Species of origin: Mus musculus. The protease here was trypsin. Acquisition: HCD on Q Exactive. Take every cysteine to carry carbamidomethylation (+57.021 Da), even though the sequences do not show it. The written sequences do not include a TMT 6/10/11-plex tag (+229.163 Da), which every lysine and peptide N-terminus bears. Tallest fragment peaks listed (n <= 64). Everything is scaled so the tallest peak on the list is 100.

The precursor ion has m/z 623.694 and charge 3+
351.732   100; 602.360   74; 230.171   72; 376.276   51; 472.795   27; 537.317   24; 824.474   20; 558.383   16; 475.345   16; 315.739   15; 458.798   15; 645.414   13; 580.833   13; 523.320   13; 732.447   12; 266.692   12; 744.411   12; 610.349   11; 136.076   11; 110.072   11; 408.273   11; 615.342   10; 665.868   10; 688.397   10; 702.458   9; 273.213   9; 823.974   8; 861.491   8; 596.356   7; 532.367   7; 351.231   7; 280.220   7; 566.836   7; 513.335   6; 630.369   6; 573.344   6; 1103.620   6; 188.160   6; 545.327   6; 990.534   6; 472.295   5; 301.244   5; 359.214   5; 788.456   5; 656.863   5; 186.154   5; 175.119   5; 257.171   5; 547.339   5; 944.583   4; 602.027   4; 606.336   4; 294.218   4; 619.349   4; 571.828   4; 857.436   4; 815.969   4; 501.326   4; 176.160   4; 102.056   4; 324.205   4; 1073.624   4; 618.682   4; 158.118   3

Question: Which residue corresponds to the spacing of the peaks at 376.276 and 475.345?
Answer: gap=99.069; residue=valine (V); residue mass=99.068

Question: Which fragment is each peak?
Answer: 351.732 [b2²⁺], 602.360 [p-CH4SO³⁺], 230.171 [tag ion], 376.276 [y1], 472.795 [b4²⁺], 537.317 [b5²⁺], 558.383 [y3-CH4SO], 475.345 [y2], 645.414 [y4-CH4SO], 580.833 [b6²⁺], 732.447 [y5-CH4SO], 408.273 [b3²⁺], 615.342 [b7-H2O²⁺], 702.458 [b2], 861.491 [y6-CH4SO], 1103.620 [y8-CH4SO], 990.534 [y7-CH4SO], 944.583 [b4], 294.218 [b1²⁺], 571.828 [b6-H2O²⁺], 102.056 [imm(E)], 1073.624 [b5]

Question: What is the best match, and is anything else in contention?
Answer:
* KDIEESSM(+15.99)VK [confident]

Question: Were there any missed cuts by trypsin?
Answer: 1 found, after K1.